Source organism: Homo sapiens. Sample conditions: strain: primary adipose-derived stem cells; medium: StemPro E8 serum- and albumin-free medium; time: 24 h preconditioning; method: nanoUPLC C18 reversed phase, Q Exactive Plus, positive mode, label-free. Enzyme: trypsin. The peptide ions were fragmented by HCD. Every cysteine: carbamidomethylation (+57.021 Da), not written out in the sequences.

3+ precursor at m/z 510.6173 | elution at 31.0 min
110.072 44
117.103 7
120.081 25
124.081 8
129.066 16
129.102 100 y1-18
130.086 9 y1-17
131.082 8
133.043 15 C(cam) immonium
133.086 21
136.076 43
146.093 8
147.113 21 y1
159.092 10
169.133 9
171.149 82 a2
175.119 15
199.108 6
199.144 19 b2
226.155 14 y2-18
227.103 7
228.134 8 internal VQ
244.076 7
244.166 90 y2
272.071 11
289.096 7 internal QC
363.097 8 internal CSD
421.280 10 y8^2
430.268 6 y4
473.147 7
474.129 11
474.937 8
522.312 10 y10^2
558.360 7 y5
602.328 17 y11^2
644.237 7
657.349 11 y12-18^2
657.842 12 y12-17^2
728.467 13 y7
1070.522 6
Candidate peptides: {"VVQCSDLGLKSVPK": "99%"}
Modified residues: only the fixed ones
Molecular formula: C66H116N18O21S
Calculated mass: 1528.8283 Da
Bond coverage: 9 of 13
Protein: Biglycan (BGN, P21810)
Location: 73-86
Organism: Homo sapiens
Neutral mass: 1528.830 Da
Order taken from the database: S5-D6, G8-L9, S11-V12